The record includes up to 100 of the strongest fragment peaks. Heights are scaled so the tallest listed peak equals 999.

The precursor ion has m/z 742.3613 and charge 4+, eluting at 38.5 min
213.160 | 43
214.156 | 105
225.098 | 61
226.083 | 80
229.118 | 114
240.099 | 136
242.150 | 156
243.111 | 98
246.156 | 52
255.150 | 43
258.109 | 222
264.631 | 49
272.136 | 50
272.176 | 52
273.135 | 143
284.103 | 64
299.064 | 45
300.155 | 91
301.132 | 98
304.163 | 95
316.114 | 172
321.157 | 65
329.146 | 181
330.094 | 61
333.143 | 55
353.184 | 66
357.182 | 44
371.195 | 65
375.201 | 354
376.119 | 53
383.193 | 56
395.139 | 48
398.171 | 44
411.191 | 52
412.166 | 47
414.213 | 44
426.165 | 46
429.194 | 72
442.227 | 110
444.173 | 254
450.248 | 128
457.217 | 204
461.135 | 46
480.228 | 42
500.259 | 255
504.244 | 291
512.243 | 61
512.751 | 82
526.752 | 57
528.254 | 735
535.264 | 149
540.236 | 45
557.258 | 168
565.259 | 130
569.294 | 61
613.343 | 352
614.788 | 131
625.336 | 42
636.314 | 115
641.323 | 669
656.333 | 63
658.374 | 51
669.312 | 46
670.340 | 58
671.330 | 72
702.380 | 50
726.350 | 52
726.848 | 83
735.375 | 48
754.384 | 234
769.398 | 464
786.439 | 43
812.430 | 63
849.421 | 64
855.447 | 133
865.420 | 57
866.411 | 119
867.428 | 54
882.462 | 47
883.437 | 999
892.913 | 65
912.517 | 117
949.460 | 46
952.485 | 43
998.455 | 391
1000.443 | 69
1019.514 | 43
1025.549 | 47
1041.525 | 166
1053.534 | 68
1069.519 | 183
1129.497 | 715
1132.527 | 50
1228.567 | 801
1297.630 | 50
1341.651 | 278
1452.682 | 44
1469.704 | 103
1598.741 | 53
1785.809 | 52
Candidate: RDGQALQNWLDAEQIVMDEIHEARE [99%]
PTMs: none
Chemical formula: C125H196N38O44S
Calculated mass: 2965.3988 Da
Mass error: +5.8 ppm
Explained intensity: 72%
Cleavages seen: 19 of 24
Protein match: DUF2934 domain-containing protein (NITMOv2_3827, A0A0K2GGZ9)
Species: Nitrospira moscoviensis
Peak labels: b8 at 883.437 | y10 at 1228.567 | b5 at 528.254 | y9 at 1129.497 | b7 at 769.398 | y8 at 998.455 | y3 at 375.201 | y4 at 504.244 | y11 at 1341.651 | a5 at 500.259 | DAEQ internal at 444.173 | y6 at 754.384 | EQ internal at 258.109 | b4 at 457.217 | b9 at 1069.519 | AEQ internal at 329.146 | DAE internal at 316.114 | a9 at 1041.525 | LQ internal at 242.150 | b9++ at 535.264 | NW-CO internal at 273.135 | EQ-H2O internal at 240.099 | a8 at 855.447 | y10++ at 614.788 | y9++ at 565.259 | b8-NH3 at 866.411 | LD internal at 229.118 | b8++ at 442.227 | LQ-CO internal at 214.156 | y12 at 1469.704 | NW internal at 301.132 | QN internal at 243.111 | y2 at 304.163 | LDA internal at 300.155 | y12-NH3++ at 726.848 | y11++ at 671.330 | EQI-H2O internal at 353.184 | y15++ at 892.913 | EQI internal at 371.195 | y5++ at 321.157 | b8-H2O at 865.420 | b9-NH3++ at 526.752 | y13 at 1598.741 | MDE internal at 376.119 | y12-H2O++ at 726.350 | b2 at 272.136 | b11 at 1297.630 | b5++ at 264.631 | y16++ at 949.460 | NWL internal at 414.213 | y12-NH3 at 1452.682 | IV internal at 213.160

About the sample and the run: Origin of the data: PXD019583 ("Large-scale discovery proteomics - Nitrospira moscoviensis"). Taxon: Nitrospira moscoviensis. The protein sample was treated with trypsin for digestion. Source instrument: Q Exactive.